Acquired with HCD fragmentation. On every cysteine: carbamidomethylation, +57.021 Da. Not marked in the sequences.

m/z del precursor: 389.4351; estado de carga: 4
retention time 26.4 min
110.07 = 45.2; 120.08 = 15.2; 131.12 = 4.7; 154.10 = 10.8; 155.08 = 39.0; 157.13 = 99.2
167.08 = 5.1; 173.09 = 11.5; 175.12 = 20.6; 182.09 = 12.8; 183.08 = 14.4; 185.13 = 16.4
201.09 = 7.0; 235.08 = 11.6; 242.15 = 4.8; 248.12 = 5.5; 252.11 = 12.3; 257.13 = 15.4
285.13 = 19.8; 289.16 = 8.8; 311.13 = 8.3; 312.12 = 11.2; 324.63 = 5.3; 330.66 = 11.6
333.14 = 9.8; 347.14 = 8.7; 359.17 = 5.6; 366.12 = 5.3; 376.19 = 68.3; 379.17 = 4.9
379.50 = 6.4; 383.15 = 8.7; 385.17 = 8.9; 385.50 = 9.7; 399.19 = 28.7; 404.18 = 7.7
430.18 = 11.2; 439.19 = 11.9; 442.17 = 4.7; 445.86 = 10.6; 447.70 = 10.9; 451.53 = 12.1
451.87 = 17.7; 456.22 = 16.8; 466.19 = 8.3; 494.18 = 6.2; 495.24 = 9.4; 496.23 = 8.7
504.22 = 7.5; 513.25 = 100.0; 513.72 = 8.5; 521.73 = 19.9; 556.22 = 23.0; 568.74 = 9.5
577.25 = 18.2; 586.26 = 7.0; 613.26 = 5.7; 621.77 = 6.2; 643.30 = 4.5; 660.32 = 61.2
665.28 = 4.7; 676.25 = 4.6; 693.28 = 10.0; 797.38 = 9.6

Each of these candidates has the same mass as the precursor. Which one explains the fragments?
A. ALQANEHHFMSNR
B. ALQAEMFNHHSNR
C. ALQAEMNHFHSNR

C, sequence ALQAEMNHFHSNR. Matches (b and y ions) = 6 for A, 10 for B and 13 for C.

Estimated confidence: near certain, 99%
Explained peaks: 513.25 = y4+; 157.13 = a2+; 376.19 = y3+; 660.32 = y5+; 110.07 = imm(H); 399.19 = y6++; 175.12 = y1+; 285.13 = internal-HF; 577.25 = y9-H2O++; 456.22 = y7++; 185.13 = b2+; 257.13 = y4++; 120.08 = imm(F); 183.08 = internal-AE-H2O; 252.11 = internal-NH; 330.66 = y5++; 173.09 = internal-AE-CO; 447.70 = y7-NH3++; 797.38 = y6+; 495.24 = y4-H2O+; 289.16 = y2+; 383.15 = internal-MNH; 201.09 = internal-AE; 586.26 = y9++; 621.77 = y10++; 613.26 = y10-NH3++; 359.17 = y3-NH3+; 248.12 = y4-H2O++; 242.15 = internal-LQ